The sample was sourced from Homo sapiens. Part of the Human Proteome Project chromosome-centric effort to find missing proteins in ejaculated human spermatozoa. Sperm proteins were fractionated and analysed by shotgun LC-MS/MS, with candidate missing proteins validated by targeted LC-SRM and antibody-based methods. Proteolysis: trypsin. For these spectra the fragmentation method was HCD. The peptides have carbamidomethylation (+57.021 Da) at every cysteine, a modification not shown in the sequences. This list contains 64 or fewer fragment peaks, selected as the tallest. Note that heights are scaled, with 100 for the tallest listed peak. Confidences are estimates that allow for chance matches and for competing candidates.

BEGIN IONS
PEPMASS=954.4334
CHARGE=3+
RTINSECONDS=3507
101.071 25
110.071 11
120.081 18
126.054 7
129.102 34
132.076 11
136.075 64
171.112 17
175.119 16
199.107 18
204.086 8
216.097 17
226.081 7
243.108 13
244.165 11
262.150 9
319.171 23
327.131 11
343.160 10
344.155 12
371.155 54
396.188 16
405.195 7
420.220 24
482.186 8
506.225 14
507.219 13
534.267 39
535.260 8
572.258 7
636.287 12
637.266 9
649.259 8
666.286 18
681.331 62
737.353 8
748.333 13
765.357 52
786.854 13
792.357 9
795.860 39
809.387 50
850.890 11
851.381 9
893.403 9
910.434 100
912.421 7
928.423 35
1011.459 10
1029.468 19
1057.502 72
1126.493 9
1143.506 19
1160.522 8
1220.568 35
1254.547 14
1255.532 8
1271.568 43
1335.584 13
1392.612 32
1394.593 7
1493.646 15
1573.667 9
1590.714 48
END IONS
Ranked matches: {"KYMNEVYTNQPTGDYFTQFNTGSR": 0.99}
Mods: none | Theoretical neutral mass: 2860.2763 Da | Error: +0.7 ppm | Taxon: Homo sapiens | Observed mass: 2860.278 Da | Order not fixed by the main ion series: K1-E5
Fragment matches: 175.119 [y1], 262.150 [y2], 319.171 [y3], 420.220 [y4], 534.267 [y5], 681.331 [y6], 809.387 [y7], 405.195 [y7++], 910.434 [y8], 1057.502 [y9], 1220.568 [y10], 1335.584 [y11], 1392.612 [y12], 1493.646 [y13], 1590.714 [y14], 795.860 [y14++], 666.286 [b5], 765.357 [b6], 928.423 [b7], 1029.468 [b8], 1143.506 [b9], 572.258 [b9++], 1271.568 [b10], 636.287 [b10++], 792.357 [y7-NH3], 396.188 [y7-H2O++], 893.403 [y8-NH3], 786.854 [y14-H2O++], 850.890 [y15-H2O++], 851.381 [y15-NH3++], 649.259 [b5-NH3], 748.333 [b6-NH3], 1011.459 [b8-H2O], 1126.493 [b9-NH3], 1254.547 [b10-NH3], 171.112 [PT-CO internal], 199.107 [PT internal], 216.097 [TN internal], 243.108 [NQ internal], 343.160 [NEV internal], 344.155 [TNQ internal], 371.155 [PTGD internal], 506.225 [NEVY internal], 507.219 [YTNQ internal], 101.071 [imm(Q)], 120.081 [imm(F)], 136.075 [imm(Y)]